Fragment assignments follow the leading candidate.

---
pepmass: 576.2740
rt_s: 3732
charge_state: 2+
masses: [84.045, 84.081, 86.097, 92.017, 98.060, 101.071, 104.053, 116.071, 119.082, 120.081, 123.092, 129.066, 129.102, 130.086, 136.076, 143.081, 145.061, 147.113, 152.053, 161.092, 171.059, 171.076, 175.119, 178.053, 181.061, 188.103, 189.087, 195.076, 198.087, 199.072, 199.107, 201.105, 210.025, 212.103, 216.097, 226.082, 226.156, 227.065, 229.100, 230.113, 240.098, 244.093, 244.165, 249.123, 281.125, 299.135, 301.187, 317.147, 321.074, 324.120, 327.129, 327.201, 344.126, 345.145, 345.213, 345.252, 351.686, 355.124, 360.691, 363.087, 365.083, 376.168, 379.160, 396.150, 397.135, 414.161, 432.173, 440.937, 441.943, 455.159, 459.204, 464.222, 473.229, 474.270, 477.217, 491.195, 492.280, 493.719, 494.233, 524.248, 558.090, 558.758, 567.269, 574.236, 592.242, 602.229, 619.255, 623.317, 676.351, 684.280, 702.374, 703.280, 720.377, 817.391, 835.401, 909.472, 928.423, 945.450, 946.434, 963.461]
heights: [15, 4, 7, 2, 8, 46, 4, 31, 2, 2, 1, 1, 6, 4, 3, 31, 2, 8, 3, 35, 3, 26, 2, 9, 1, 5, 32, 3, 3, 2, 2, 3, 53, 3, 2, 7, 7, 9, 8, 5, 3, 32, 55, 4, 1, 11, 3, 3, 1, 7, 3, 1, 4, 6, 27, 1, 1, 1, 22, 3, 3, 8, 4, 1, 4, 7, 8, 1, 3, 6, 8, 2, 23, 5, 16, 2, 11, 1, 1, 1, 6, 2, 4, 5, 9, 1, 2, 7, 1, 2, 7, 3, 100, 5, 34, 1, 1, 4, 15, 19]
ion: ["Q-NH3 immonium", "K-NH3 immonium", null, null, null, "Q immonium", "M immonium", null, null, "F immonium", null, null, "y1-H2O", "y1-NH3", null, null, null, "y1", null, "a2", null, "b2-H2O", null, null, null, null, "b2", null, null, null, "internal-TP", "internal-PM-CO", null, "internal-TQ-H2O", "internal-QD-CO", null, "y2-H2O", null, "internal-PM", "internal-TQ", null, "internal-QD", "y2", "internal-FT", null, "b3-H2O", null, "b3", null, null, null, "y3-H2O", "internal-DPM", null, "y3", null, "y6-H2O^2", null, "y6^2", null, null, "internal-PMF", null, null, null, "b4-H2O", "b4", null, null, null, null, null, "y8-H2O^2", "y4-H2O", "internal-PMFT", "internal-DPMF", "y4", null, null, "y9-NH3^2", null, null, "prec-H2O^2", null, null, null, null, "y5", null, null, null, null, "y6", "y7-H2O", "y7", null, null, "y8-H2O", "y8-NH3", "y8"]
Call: STQDPMFTPK (confidence 99%)
Molecular formula: C50H78N12O17S | Theoretical neutral mass: 1150.5329 Da | Precursor error: +0.5 ppm | Share of listed intensity explained: 69% | Cleavages seen: 8 of 9 | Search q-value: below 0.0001 | Protein match: Type IV major pilin protein PilA (pilA, P04739) | Protein's organism: Pseudomonas aeruginosa | Observed mass: 1150.533 Da | Order not shown by the fragments: S1-T2

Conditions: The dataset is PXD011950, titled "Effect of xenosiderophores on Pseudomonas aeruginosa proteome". The sample was obtained from Pseudomonas aeruginosa PAO1. The study asks how Pseudomonas aeruginosa changes its proteome when it senses siderophores made by other microbes (xenosiderophores). PAO1 was grown under iron starvation with or without different xenosiderophores, and cell lysates were analysed by shotgun proteomics in biological triplicates. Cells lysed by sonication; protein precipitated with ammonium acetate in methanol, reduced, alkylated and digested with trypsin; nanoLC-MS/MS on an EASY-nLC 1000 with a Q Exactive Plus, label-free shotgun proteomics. Recorded for this sample: strain: PAO1; material: cell lysate; medium: iron-starvation medium. Proteolytic enzyme: trypsin.